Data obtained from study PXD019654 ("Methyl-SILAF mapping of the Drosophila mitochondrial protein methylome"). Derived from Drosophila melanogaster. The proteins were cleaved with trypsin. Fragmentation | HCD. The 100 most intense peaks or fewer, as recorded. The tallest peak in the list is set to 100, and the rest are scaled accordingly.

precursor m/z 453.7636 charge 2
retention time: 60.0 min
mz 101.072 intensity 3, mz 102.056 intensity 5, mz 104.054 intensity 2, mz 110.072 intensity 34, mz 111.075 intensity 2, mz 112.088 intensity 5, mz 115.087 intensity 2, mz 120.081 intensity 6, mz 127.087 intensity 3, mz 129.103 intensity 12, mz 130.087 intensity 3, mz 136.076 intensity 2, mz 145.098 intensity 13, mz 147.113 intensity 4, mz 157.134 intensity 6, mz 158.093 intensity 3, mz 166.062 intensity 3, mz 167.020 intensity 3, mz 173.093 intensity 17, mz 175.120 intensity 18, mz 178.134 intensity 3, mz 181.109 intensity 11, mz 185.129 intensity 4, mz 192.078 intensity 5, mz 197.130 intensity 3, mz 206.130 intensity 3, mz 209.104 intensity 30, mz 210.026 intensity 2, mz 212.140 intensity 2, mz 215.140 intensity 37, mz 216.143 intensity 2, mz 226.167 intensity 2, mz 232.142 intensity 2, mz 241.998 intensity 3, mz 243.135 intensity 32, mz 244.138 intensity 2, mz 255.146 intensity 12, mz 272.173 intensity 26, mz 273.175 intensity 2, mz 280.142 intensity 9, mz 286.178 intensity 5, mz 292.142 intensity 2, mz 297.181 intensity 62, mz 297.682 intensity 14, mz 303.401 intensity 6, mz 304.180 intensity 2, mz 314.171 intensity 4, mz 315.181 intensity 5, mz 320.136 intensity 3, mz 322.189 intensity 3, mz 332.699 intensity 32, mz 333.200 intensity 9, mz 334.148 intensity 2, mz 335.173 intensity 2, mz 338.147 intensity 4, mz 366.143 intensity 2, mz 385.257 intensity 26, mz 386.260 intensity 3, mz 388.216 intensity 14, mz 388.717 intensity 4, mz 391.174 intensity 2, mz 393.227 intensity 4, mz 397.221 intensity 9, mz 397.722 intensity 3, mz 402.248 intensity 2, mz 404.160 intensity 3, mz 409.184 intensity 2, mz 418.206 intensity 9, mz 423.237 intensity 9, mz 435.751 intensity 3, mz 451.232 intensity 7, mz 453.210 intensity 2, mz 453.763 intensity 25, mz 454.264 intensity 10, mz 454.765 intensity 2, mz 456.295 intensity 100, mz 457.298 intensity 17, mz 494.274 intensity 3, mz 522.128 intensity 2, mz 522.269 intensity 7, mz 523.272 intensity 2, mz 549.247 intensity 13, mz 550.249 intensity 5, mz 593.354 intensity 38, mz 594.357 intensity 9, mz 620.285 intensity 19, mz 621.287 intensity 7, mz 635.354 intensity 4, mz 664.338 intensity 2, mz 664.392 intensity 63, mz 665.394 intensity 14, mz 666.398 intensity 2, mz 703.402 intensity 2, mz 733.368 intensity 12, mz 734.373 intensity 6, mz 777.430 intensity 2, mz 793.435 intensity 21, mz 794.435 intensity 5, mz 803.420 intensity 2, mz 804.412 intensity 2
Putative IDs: {"LEAHALPR": "99%"}
Calculated monoisotopic mass: 905.5083 Da | Share of listed intensity explained: 79% | Cleavages seen: 7 of 7 | Protein match: Pyruvate dehydrogenase E1 component subunit beta, mitochondrial (Pdhb, Q7K5K3) | Species: Drosophila melanogaster | Precursor neutral mass: 905.513 Da | Order not shown by the fragments: none
Identified fragments:
102.056  Imm-E
110.072  Imm-H
111.075  Imm-H 13C
112.088  Imm-R-17
157.134  int AL-28
158.093  y1-17
175.120  y1
181.109  int AH-28
185.129  int AL
209.104  int AH
215.140  a2
216.143  a2 13C
243.135  b2
244.138  b2 13C
255.146  y2-17
272.173  y2
273.175  y2 13C
280.142  int AHA
286.178  a3
297.181  y5^2
297.682  y5^2 13C
314.171  b3
320.136  int EAH-18
322.189  int HAL
332.699  y6^2
333.200  y6^2 13C
338.147  int EAH
385.257  y3
386.260  y3 13C
388.216  y7-18^2
388.717  y7-18^2 13C
393.227  int AHAL
397.221  y7^2
397.722  y7^2 13C
409.184  int EAHA
423.237  a4
451.232  b4
453.763  parent^2
454.264  parent^2 13C
454.765  parent^2 13C2
456.295  y4
457.298  y4 13C
494.274  a5
522.269  b5
523.272  b5 13C
593.354  y5
594.357  y5 13C
635.354  b6
664.392  y6
665.394  y6 13C
666.398  y6 13C2
793.435  y7
794.435  y7 13C